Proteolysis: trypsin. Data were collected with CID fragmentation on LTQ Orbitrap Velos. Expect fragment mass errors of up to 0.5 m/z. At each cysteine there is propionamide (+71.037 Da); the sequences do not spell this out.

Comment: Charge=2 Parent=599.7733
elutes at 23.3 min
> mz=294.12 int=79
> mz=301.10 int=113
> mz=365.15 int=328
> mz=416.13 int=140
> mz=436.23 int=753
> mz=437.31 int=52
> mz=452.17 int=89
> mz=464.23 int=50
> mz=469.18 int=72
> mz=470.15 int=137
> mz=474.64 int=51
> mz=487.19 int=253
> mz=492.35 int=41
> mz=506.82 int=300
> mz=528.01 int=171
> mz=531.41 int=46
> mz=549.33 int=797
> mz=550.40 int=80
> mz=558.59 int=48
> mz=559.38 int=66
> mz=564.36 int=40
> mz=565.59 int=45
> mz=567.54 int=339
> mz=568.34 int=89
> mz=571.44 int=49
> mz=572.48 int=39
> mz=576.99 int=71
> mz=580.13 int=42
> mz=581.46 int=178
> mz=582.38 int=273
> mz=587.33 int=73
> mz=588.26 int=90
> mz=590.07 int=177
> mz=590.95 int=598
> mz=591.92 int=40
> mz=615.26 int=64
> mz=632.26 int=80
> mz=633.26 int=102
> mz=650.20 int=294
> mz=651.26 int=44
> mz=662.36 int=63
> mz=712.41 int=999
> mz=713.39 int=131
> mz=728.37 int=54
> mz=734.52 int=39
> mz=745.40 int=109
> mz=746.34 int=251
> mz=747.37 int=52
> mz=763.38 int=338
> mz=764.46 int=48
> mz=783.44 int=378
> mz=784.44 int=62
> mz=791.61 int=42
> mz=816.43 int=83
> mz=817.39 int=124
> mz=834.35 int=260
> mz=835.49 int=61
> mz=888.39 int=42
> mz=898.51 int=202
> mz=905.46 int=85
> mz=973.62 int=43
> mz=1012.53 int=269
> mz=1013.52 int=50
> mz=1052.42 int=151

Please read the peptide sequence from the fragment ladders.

From precursor m/z 599.7733 and charge 2+, the neutral mass comes to 1197.532 Da.

We read the y series from the C-terminus, starting from water plus a proton (19.018):
y2 294.12: +275.10 = a gap, perhaps C(+71.04) + T, or F + K/Q, or K/Q + M(+15.99)
y3 365.15: +71.03 = A
y4 436.23: +71.08 = A
y5 549.33: +113.10 = L/I
y6 712.41: +163.08 = Y
y7 783.44: +71.03 = A
y8 898.51: +115.07 = D
y9 1012.53: +114.02 = N
From the last y ion to the whole peptide (MH+): 186.01 = a gap, perhaps W, or A + D, or E + G, or S + V

b ladder, starting at 1.007 for a proton, read from the N-terminus:
b(n) 301.10: +300.09 = a gap, perhaps H + Y, or N + W
b(n) 416.13: +115.03 = D
b(n) 487.19: +71.06 = A
b(n) 650.20: +163.01 = Y
b(n) 763.38: +113.18 = L/I
b(n) 834.35: +70.97 = A
b(n) 905.46: +71.11 = A
b(n) 1052.42: +146.96 = perhaps F, or M(+15.99)
Step from the last b ion to MH+ less water: 128.11 = K/Q

Combined: (186.01 Da)NDAYLAA(146.96 Da)(K/Q). These steps give only the mass of each gap. Each L may be isoleucine.

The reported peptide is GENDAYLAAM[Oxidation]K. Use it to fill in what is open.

186.01: GE, 186.064 by calculation
146.96: M[Oxidation], 147.035 by calculation
Its calculated mass is 1197.534 Da, and the precursor gives 1197.532.

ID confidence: near certain, 99%
Fragment matches:
712.41: y6
549.33: y5
436.23: y4
590.95: parent-H2O 2+
783.44: y7
763.38: b7
365.15: y3
506.82: y9 2+
650.20: b6
1012.53: y9
834.35: b8
487.19: b5
746.34: b7-NH3
898.51: y8
1052.42: b10
416.13: b4
470.15: b5-NH3
713.39: y6 13C
817.39: b8-NH3
301.10: b3
745.40: b7-H2O
633.26: b6-NH3
905.46: b9
816.43: b8-H2O
632.26: b6-H2O
550.40: y5 13C
294.12: y2
469.18: b5-H2O
784.44: y7 13C
835.49: b8 13C
747.37: b7-NH3 13C
437.31: y4 13C
1013.52: y9 13C
571.44: y10 2+
764.46: b7 13C
651.26: b6 13C
888.39: b9-NH3